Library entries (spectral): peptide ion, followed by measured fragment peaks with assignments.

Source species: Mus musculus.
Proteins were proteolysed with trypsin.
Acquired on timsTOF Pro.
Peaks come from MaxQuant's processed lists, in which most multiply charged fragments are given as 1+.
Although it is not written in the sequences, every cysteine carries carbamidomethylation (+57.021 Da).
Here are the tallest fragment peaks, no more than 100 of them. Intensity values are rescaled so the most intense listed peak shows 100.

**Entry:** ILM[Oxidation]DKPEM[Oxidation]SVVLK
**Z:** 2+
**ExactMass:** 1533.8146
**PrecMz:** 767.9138
359.27   2 <y3>
391.16   2
458.33   1 <y4>
489.24   2 <b4>
518.24   1
545.37   1 <y5>
617.33   3 <b5>
654.83   2 <y11^2+>
918.49   8 <y8>
1046.60   2 <y9>
1077.49   3 <b9>
1148.57   2
1158.55   2 <b10-H2O>
1161.61   2 <y10>
1177.57   3
1180.62   2
1244.65   2 <y11-CH4SO>
1276.62   2
1309.66   5
1357.75   2
1407.83   2
1421.74   7 <y12>
1470.82   34
1515.81   5
1532.75   2
1534.82   100 <parent>
//
Chance of being right: 99%